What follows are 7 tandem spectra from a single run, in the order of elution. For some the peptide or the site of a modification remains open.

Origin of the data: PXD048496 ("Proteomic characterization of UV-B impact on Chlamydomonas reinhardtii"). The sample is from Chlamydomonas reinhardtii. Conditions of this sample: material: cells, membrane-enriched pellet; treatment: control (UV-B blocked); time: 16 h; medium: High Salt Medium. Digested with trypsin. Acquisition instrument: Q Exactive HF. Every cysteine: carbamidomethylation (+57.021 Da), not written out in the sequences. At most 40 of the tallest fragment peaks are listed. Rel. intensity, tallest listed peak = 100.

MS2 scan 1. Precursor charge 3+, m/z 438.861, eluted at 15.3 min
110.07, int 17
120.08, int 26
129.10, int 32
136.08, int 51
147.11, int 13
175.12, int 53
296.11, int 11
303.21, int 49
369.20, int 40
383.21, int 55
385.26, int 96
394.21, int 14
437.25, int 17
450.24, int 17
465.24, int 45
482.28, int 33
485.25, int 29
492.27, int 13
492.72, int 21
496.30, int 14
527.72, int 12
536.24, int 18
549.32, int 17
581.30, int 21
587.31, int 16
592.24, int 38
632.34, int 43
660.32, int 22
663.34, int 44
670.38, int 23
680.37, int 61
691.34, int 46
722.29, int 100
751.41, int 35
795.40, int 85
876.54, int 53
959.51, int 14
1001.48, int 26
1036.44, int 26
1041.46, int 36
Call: not identified

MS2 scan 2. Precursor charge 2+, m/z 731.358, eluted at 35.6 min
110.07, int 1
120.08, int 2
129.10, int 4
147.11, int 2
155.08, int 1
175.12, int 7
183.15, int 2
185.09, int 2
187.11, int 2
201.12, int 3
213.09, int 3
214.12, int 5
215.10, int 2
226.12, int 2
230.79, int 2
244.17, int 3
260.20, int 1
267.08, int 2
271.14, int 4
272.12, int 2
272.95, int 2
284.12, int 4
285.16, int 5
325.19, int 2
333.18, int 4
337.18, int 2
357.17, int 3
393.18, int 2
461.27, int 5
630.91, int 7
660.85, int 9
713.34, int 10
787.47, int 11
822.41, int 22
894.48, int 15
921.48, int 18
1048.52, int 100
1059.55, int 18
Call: AAAAEPGVAEYWAR
Certainty: 25%
Next best: none of these [75%]
What each peak is: internal-PG 155.08 | y1 175.12 | b3 214.12 | internal-EPG 284.12 | b4 285.16 | internal-PGVA 325.19 | internal-GVAE 357.17 | y9 1048.52

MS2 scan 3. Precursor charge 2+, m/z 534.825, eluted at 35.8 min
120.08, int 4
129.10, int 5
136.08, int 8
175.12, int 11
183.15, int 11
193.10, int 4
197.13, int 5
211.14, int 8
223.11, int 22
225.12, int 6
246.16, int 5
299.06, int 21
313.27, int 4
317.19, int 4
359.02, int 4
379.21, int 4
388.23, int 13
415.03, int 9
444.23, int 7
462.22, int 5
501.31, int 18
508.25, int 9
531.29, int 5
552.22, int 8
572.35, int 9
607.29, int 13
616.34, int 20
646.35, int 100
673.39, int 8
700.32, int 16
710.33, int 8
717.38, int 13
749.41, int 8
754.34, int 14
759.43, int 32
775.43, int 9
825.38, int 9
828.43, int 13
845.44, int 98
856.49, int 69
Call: LVPLLASEAR
Certainty: 90%
Chemical formula: C48H85N13O14
Monoisotopic mass: 1067.6339 Da
Intensity explained: 35%
What each peak is: y1 175.12 | y2 246.16 | y4 462.22 | y6 646.35 | y7 759.43 | y8 856.49

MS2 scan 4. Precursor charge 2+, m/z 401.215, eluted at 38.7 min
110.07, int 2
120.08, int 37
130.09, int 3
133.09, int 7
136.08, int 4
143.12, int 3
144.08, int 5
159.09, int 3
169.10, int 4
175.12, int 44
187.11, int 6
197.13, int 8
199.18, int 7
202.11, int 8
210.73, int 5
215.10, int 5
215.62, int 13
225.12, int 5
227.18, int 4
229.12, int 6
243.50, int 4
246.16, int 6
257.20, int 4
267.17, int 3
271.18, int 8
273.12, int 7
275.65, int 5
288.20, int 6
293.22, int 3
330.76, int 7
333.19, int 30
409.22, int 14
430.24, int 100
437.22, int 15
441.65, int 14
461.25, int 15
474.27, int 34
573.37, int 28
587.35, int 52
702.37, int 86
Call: (pyro)-QLFPSAR
Certainty: 60%
Next best: none of these [40%]
What each peak is: Imm-F 120.08 | y1 175.12 | a2 197.13 | y4++ 215.62 | b2 225.12 | y2 246.16 | y3 333.19 | y4 430.24

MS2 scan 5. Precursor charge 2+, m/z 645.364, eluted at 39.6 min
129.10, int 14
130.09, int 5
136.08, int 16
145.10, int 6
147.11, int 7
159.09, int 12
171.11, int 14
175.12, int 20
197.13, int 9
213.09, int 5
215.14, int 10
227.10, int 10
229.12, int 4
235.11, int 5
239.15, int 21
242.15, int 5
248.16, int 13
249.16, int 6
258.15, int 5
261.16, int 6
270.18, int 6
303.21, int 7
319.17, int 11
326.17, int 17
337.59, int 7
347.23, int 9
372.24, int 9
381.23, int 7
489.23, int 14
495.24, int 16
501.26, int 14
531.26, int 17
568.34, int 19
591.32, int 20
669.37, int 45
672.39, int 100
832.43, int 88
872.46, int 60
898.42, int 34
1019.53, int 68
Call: none found

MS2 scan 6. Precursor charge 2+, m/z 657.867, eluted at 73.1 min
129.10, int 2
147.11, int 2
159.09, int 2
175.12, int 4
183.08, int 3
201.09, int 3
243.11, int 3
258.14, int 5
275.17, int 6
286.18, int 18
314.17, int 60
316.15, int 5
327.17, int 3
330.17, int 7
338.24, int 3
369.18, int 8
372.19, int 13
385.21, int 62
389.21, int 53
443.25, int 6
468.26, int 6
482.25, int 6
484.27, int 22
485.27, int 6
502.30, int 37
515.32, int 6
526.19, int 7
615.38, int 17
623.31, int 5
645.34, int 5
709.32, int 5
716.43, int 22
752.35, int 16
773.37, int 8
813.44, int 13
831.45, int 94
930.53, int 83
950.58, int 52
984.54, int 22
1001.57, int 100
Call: unknown

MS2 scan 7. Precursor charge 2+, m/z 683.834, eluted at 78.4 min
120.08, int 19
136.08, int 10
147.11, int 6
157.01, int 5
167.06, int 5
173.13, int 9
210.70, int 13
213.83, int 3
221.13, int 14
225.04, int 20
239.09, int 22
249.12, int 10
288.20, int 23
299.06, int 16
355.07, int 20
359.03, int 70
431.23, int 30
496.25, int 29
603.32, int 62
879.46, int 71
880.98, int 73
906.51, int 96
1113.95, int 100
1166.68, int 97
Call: unknown